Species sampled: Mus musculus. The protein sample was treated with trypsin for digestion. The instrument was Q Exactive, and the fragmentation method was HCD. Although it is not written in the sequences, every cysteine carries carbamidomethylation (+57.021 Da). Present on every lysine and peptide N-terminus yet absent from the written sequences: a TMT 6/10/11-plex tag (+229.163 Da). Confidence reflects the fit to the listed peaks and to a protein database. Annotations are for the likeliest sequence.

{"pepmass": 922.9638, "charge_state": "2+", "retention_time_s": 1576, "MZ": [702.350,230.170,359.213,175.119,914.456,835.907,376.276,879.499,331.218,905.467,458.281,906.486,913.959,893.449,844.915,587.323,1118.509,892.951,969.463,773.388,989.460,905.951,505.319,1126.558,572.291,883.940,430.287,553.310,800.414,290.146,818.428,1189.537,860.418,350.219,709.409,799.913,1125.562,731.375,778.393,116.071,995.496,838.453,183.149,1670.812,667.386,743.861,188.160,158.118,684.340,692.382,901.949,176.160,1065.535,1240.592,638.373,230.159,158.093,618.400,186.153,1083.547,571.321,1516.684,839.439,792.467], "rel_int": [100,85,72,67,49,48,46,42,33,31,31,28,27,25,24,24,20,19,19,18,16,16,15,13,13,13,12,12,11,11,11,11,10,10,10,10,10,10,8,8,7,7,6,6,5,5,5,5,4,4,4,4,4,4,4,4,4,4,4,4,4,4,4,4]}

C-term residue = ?
Arginine (R).

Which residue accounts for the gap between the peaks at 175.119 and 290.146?
The residue mass of aspartate (D) is 115.027, which matches the gap of 115.027.

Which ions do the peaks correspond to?
175.119 -> y1; 290.146 -> y2; 572.291 -> y10^2; 743.861 -> y13^2; 359.213 -> b1; 458.281 -> b2; 587.323 -> b3; 702.350 -> b4; 773.388 -> b5; 860.418 -> b6; 989.460 -> b7; 1118.509 -> b8; 1189.537 -> b9; 778.393 -> b12^2; 1670.812 -> b13; 835.907 -> b13^2; 158.093 -> y1-NH3; 638.373 -> y5-H2O; 709.409 -> y6-H2O; 838.453 -> y7-H2O; 839.439 -> y7-NH3; 1125.562 -> y10-H2O; 1126.558 -> y10-NH3; 1240.592 -> y11-H2O; 684.340 -> b4-H2O; 331.218 -> a1; 430.287 -> a2; 913.959 -> parent-H2O^2; 914.456 -> parent-NH3^2; 230.170 -> whole tag

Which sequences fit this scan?
EVEDASEEAPLRDR
Assignment confidence: high, 99%
Could also be: none in contention

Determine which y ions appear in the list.
y1, y2, y10 and y13.

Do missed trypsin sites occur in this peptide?
The sequence shows 1: after R12.

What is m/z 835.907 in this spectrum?
m/z 835.907 is assigned as b13^2, that is, the first 13 residues (EVEDASEEAPLRD), charge 2+.